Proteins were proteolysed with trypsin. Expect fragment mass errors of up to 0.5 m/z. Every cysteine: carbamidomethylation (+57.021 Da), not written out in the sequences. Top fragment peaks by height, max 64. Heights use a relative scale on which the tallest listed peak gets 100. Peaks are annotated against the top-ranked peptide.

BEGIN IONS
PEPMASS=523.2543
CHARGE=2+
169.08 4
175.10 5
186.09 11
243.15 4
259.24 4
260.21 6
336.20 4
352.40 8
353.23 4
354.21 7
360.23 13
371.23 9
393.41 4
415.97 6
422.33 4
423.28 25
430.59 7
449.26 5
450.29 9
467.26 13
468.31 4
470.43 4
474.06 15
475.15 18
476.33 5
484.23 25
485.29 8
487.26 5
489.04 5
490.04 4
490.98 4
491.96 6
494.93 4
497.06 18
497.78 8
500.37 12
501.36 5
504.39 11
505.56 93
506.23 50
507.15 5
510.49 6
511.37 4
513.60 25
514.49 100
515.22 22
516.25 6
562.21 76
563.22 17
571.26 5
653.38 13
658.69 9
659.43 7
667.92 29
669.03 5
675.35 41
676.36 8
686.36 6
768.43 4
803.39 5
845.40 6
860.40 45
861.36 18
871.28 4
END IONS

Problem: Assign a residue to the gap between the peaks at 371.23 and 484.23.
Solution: Gap: 113.00 | Match: leucine or isoleucine (L/I) | Residue mass: 113.08

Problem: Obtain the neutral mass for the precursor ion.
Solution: Mass (neutral) 1044.494 Da, computed as (m/z − 1.00728) × 2.

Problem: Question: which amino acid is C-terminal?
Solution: R, that is, arginine.

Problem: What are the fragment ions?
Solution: b2-NH3 169.08, y1 175.10, b2 186.09, b3 243.15, b4-NH3 354.21, y3 360.23, b4 371.23, b5-NH3 467.26, b5-NH3 iso1 468.31, y4 475.15, y4 iso1 476.33, b5 484.23, b5 iso1 485.29, precursor-H2O++ 514.49, precursor-NH3++ 515.22, y5 562.21, y5 iso1 563.22, b6 571.26, y6 675.35, y6 iso1 676.36, b7 686.36, y7 803.39, y8 860.40, y8 iso1 861.36

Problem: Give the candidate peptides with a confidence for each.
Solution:
1. GQGQISDGQR (confidence 99%)

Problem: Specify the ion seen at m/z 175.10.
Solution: The signal at m/z 175.10 corresponds to y1, namely the last residue (R), charge 1+.